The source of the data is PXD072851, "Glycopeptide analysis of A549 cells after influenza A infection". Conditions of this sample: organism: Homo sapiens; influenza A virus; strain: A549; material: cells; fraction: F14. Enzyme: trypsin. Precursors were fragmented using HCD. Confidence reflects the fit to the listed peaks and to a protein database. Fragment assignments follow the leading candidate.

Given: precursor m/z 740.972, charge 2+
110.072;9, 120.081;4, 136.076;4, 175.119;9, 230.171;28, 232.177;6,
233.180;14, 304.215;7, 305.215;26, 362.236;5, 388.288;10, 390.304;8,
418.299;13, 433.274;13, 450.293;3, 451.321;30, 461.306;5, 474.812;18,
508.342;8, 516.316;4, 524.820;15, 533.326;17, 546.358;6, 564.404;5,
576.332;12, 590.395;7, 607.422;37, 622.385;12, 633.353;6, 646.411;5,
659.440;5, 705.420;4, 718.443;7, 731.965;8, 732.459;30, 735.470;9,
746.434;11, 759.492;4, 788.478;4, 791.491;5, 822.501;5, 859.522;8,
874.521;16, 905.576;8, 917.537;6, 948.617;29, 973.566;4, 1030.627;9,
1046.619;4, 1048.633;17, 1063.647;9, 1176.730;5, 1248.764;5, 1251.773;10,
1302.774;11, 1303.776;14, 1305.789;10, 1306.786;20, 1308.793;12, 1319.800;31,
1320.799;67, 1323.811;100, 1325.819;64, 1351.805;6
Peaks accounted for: y1 +K(tmtpro) at 451.32, y2 +R at 607.42, y5 +LLD at 948.62, y5^2 at 474.81, y6 +D at 1063.65, b1 +(tmtpro)-I at 418.30, b2 +D at 533.33, b3 +L at 646.41, b4 +L at 759.49, b5 +D at 874.52, b6 +R at 1030.63, y2-17 at 590.40, y3-17 at 705.42, y6-17 at 1046.62, a1 at 390.30, parent-18^2 at 731.97, parent-17^2 at 732.46, tag ion at 305.22
Rank 1: (tmtpro)-IDLLDRK(tmtpro)
Confidence in the match: 99%
Chemical formula: C54[13C]14H119N13[15N]4O18
Explained intensity: 30%
Bonds covered: 6 of 6
Neutral mass: 1479.929 Da